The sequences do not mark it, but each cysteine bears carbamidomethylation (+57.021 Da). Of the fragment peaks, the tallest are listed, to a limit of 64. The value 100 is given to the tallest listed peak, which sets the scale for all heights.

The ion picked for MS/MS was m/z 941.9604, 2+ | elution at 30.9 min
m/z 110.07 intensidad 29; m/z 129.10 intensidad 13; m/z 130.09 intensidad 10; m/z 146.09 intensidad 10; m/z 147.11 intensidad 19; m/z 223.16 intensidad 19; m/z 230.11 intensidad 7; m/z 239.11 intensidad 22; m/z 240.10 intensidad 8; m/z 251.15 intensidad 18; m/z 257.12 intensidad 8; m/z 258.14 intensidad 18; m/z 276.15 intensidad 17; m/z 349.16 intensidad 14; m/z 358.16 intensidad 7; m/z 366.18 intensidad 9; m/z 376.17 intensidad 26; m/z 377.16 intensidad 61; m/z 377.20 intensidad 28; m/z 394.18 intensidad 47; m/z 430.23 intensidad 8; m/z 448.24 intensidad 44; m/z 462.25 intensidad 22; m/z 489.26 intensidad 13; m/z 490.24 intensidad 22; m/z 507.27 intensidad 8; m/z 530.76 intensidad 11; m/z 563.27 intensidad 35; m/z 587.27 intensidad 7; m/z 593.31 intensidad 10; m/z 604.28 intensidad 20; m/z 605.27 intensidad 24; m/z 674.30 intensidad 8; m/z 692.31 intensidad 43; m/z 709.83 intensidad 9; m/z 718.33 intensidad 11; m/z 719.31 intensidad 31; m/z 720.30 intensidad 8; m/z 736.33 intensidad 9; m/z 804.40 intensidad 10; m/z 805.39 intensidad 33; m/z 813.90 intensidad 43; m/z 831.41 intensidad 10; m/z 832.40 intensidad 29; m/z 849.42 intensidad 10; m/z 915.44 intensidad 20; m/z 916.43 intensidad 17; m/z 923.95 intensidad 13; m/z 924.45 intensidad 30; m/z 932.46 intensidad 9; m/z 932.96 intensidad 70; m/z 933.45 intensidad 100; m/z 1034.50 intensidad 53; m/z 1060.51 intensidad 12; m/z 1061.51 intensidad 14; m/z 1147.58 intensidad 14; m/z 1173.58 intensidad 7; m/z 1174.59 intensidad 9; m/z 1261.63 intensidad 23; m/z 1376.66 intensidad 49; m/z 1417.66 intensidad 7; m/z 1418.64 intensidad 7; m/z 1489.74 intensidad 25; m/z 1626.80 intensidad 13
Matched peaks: 147.11: y1 +K | 276.15: y2 +E | 377.20: y3 +T | 448.24: y4 +A | 563.27: y5 +D | 692.31: y6 +E | 805.39: y7 +I | 933.45: y8 +Q | 1034.50: y9 +T | 1147.58: y10 +I | 1261.63: y11 +N | 1376.66: y12 +D | 1489.74: y13 +I | 1626.80: y14 +H | 813.90: y14²⁺ | 257.12: b2 +QQ | 394.18: b3 +H | 507.27: b4 +I | 736.33: b6 +DN | 849.42: b7 +I | 129.10: y1-H2O | 130.09: y1-NH3 | 258.14: y2-H2O | 430.23: y4-H2O | 674.30: y6-H2O | 915.44: y8-H2O | 916.43: y8-NH3 | 239.11: b2-H2O | 240.10: b2-NH3 | 376.17: b3-H2O | 377.16: b3-NH3 | 489.26: b4-H2O | 490.24: b4-NH3 | 604.28: b5-H2O | 605.27: b5-NH3 | 718.33: b6-H2O | 719.31: b6-NH3 | 831.41: b7-H2O | 832.40: b7-NH3 | 932.46: b8-H2O | 1060.51: b9-H2O | 1061.51: b9-NH3 | 530.76: b9-H2O²⁺ | 1174.59: b10-NH3 | 1417.66: b12-H2O | 1418.64: b12-NH3 | 709.83: b12-NH3²⁺ | 932.96: parent-H2O²⁺ | 223.16: internal HI-CO | 230.11: internal TQ | 251.15: internal HI | 358.16: internal IED | 366.18: internal HID | 110.07: Imm-H
Sequences that fit: {"QQHIDNITQIEDATEK": "very strong"}
Monoisotopic mass: 1881.9068 Da; Precursor error: -0.3 ppm; Share of listed intensity explained: 90%; Cleavages seen: 14 of 15

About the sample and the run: Conditions of this sample: run type: standard. The experiment used HCD for fragmentation. The peptides are synthetic standards.